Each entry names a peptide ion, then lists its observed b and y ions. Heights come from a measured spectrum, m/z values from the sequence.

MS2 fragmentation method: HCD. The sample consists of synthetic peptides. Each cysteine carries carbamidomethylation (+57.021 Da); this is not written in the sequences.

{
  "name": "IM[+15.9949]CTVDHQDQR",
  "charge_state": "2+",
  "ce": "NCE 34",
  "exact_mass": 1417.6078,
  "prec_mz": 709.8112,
  "mz": [303.178, 546.263, 683.322, 798.349, 998.465],
  "RelativeIntensity": [100, 33, 60, 72, 52],
  "ion": ["y2", "y4", "y5", "y6", "y8"]
}

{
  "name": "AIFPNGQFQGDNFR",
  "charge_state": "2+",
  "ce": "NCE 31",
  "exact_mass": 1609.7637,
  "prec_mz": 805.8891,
  "mz": [175.119, 185.128, 322.187, 332.197, 429.250, 436.230, 442.206, 543.293, 551.257, 591.768, 608.279, 640.294, 713.829, 728.373, 736.337, 883.406, 1011.464, 1068.486, 1182.529, 1279.581, 1426.650],
  "RelativeIntensity": [48, 83, 10, 15, 3, 49, 5, 4, 7, 2, 53, 96, 34, 3, 37, 52, 19, 36, 26, 100, 4],
  "ion": ["y1", "b2", "y2", "b3", "b4", "y3", "y7++", "b5", "y4", "y10++", "y5", "y11++", "y12++", "b7", "y6", "y7", "y8", "y9", "y10", "y11", "y12"]
}

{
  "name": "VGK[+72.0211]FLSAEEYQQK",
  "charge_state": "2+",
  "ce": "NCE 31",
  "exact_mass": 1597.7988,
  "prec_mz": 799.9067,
  "mz": [147.113, 275.171, 357.213, 403.230, 504.282, 566.293, 617.366, 695.336, 704.398, 824.378, 895.416, 982.448, 1033.520, 1095.532, 1242.600, 1499.738],
  "RelativeIntensity": [31, 14, 100, 15, 17, 18, 3, 16, 1, 13, 17, 70, 8, 68, 35, 3],
  "ion": ["y1", "y2", "b3", "y3", "b4", "y4", "b5", "y5", "b6", "y6", "y7", "y8", "b9", "y9", "y10", "y12"]
}

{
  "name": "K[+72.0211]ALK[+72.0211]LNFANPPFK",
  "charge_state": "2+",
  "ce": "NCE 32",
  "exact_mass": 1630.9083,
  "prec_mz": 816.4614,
  "mz": [147.113, 272.160, 337.187, 385.245, 391.234, 488.287, 515.800, 585.361, 602.330, 624.343, 673.367, 698.445, 716.403, 812.488, 820.435, 934.478, 959.556, 1030.593, 1047.562, 1144.636, 1247.678, 1338.742, 1360.762, 1431.799],
  "RelativeIntensity": [11, 39, 3, 54, 7, 100, 1, 16, 18, 4, 9, 10, 3, 1, 6, 23, 5, 2, 36, 1, 16, 1, 7, 1],
  "ion": ["y1", "b2", "y6++", "b3", "y3", "y4", "b8++", "b4", "y5", "y10++", "y6", "b5", "y12++", "b6", "y7", "y8", "b7", "b8", "y9", "b9", "y10", "b11", "y11", "y12"]
}

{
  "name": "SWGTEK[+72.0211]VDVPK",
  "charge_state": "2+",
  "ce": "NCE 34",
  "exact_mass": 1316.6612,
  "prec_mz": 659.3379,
  "mz": [147.113, 244.166, 274.119, 331.140, 343.234, 458.261, 557.329, 757.445, 886.488, 987.536, 1044.557],
  "RelativeIntensity": [27, 100, 56, 6, 19, 21, 15, 18, 19, 13, 86],
  "ion": ["y1", "y2", "b2", "b3", "y3", "y4", "y5", "y6", "y7", "y8", "y9"]
}

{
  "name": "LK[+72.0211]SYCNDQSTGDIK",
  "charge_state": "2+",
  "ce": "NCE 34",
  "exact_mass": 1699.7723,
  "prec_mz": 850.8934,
  "mz": [147.113, 260.197, 314.207, 375.224, 401.239, 432.245, 533.293, 564.303, 620.325, 748.384, 863.411, 977.453],
  "RelativeIntensity": [17, 42, 100, 6, 49, 26, 30, 1, 45, 26, 23, 35],
  "ion": ["y1", "y2", "b2", "y3", "b3", "y4", "y5", "b4", "y6", "y7", "y8", "y9"]
}

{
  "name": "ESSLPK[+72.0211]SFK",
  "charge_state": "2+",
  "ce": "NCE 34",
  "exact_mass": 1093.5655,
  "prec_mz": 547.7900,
  "mz": [147.113, 217.082, 294.181, 304.114, 339.695, 381.213, 396.237, 581.329, 678.382, 791.466, 878.498, 965.530],
  "RelativeIntensity": [6, 3, 2, 3, 21, 13, 1, 8, 100, 5, 11, 3],
  "ion": ["y1", "b2", "y2", "b3", "y5++", "y3", "y6++", "y4", "y5", "y6", "y7", "y8"]
}

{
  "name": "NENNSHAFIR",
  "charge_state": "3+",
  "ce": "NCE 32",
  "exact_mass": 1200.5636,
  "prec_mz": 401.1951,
  "mz": [144.605, 175.119, 218.139, 244.093, 253.658, 288.203, 322.187, 358.136, 365.703, 422.725, 435.271, 457.691, 479.746, 506.309, 544.268, 559.211, 643.367, 730.399, 844.442],
  "RelativeIntensity": [1, 81, 6, 20, 6, 64, 40, 3, 43, 57, 62, 1, 56, 100, 15, 1, 45, 20, 7],
  "ion": ["y2++", "y1", "y3++", "b2", "y4++", "y2", "y5++", "b3", "y6++", "y7++", "y3", "b8++", "y8++", "y4", "y9++", "b5", "y5", "y6", "y7"]
}

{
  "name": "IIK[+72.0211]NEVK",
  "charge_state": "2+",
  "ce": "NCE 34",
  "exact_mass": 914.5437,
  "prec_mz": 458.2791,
  "mz": [147.113, 227.175, 246.181, 345.195, 375.224, 401.737, 427.292, 489.267, 541.334, 670.377, 689.383, 802.467],
  "RelativeIntensity": [14, 8, 15, 1, 7, 7, 4, 24, 1, 2, 100, 50],
  "ion": ["y1", "b2", "y2", "y5++", "y3", "y6++", "b3", "y4", "b4", "b5", "y5", "y6"]
}

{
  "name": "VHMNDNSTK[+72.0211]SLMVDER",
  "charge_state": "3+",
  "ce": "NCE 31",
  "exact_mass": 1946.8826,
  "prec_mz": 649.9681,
  "mz": [175.119, 237.135, 299.126, 304.162, 325.152, 356.148, 368.175, 381.694, 399.664, 419.188, 425.210, 450.187, 482.218, 518.257, 525.268, 550.245, 575.792, 593.761, 597.245, 649.297, 650.304, 676.330, 711.288, 762.381, 798.320, 849.413, 899.368, 1049.530, 1099.484, 1150.577, 1186.516, 1299.600, 1430.640],
  "RelativeIntensity": [4, 3, 1, 9, 1, 1, 1, 1, 1, 3, 1, 1, 1, 4, 1, 1, 1, 1, 1, 9, 100, 1, 1, 4, 1, 9, 2, 2, 1, 1, 1, 1, 1],
  "ion": ["y1", "b2", "b5++", "y2", "y5++", "b6++", "b3", "y6++", "b7++", "y3", "y7++", "b8++", "b4", "y4", "y8++", "b9++", "y9++", "b10++", "b5", "y5", "b11++", "y11++", "b6", "y6", "b7", "y7", "b8", "y8", "b9", "y9", "b10", "b11", "b12"]
}

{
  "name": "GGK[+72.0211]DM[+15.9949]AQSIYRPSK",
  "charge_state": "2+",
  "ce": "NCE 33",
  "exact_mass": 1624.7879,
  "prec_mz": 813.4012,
  "mz": [147.113, 234.145, 315.166, 331.198, 430.193, 850.478, 976.440, 978.537, 1049.574],
  "RelativeIntensity": [34, 36, 73, 62, 35, 87, 100, 52, 43],
  "ion": ["y1", "y2", "b3", "y3", "b4", "y7", "b9", "y8", "y9"]
}

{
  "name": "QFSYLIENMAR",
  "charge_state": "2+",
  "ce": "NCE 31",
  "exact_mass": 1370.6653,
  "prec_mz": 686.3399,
  "mz": [175.119, 246.156, 276.134, 363.166, 367.187, 377.197, 423.729, 491.239, 505.260, 526.230, 548.776, 620.282, 639.314, 733.366, 752.398, 846.450, 1009.514, 1096.546, 1126.524, 1197.561, 1243.614],
  "RelativeIntensity": [28, 7, 26, 16, 3, 5, 2, 36, 1, 1, 1, 88, 1, 100, 1, 77, 38, 99, 1, 1, 10],
  "ion": ["y1", "y2", "b2", "b3", "y6++", "y3", "y7++", "y4", "y8++", "b4", "y9++", "y5", "b5", "y6", "b6", "y7", "y8", "y9", "b9", "b10", "y10"]
}

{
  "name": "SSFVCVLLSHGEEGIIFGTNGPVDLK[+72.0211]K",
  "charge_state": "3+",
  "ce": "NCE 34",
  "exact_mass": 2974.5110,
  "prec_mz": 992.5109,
  "mz": [147.113, 322.140, 347.229, 421.208, 460.313, 575.340, 680.307, 771.461, 793.391, 828.483, 942.525, 992.013, 993.507, 1035.529, 1043.573, 1100.595, 1247.663, 1278.162, 1360.747, 1502.694],
  "RelativeIntensity": [30, 32, 50, 21, 38, 46, 12, 46, 10, 79, 42, 22, 12, 12, 27, 100, 76, 14, 31, 13],
  "ion": ["y1", "b3", "y2", "b4", "y3", "y4", "b6", "y6", "b7", "y7", "y8", "y18++", "b9", "y19++", "y9", "y10", "y11", "y23++", "y12", "b14"]
}